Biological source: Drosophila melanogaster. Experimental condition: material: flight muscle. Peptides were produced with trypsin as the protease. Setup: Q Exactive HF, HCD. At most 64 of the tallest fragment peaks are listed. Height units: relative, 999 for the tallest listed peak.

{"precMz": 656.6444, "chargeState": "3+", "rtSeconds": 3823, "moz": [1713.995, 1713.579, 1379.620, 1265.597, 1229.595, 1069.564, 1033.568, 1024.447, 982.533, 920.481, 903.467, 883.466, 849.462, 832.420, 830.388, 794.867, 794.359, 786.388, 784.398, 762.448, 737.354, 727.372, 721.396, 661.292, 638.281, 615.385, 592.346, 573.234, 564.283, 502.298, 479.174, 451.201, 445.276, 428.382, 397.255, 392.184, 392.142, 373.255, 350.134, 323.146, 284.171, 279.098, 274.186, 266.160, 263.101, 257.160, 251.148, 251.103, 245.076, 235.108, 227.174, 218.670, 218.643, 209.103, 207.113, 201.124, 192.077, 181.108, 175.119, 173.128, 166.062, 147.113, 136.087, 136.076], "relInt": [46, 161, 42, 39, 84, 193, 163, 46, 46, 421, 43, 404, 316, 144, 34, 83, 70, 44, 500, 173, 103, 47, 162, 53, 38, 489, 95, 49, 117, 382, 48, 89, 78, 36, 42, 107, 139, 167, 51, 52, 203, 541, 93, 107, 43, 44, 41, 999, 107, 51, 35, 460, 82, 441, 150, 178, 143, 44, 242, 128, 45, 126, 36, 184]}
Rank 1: ISFDEFC[Carbamidomethyl]SVVGNTDIHK (99%)
PTMs: carbamidomethylation on C7
Monoisotopic mass: 1966.9095 Da
Share of listed intensity explained: 21%
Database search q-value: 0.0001
Measured neutral mass: 1966.911 Da
Order not fixed by the main ion series: I1-S2, F3-F6, N12-D14
Peaks accounted for:
m/z 147.113: y1
m/z 173.128: a2
m/z 201.124: b2
m/z 266.160: y2-18
m/z 284.171: y2
m/z 397.255: y3
m/z 727.372: y6
m/z 784.398: y7
m/z 883.466: y8
m/z 982.533: y9
m/z 1069.564: y10
m/z 1229.595: y11